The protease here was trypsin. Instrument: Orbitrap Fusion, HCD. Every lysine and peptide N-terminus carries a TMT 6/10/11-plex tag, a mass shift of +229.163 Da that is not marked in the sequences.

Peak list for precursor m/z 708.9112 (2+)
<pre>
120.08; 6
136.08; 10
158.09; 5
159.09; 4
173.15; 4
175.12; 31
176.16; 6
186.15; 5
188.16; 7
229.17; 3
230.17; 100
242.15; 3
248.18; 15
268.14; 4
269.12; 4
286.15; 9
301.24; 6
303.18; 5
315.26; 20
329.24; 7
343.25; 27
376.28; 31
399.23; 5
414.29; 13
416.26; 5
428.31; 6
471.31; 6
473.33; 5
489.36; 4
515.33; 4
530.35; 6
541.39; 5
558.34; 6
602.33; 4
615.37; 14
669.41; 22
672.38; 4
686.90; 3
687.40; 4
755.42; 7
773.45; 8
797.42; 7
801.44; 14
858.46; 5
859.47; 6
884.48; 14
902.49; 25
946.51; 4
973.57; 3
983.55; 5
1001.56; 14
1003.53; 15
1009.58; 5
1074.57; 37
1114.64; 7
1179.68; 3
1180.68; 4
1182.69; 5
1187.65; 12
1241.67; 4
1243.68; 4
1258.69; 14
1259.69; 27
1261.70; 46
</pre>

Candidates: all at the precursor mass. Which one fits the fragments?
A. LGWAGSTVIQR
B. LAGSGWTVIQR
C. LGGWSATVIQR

Option: B; peptide: LAGSGWTVIQR. Totals of matched b and y ions: 10 for A, 17 for B and 10 for C.

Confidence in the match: near certain
Ion assignments: 158.09 = y1-NH3; 159.09 = imm. W; 175.12 = y1; 230.17 = tag ion; 242.15 = internal-IQ; 286.15 = y2-NH3; 303.18 = y2; 315.26 = a1; 343.25 = b1; 399.23 = y3-NH3; 414.29 = b2; 416.26 = y3; 471.31 = b3; 515.33 = y4; 530.35 = a4; 558.34 = b4; 615.37 = b5; 773.45 = a6; 801.44 = b6; 859.47 = y7; 884.48 = b7-H2O; 902.49 = b7; 946.51 = y8; 973.57 = a8; 983.55 = b8-H2O; 1001.56 = b8; 1003.53 = y9; 1074.57 = y10; 1114.64 = b9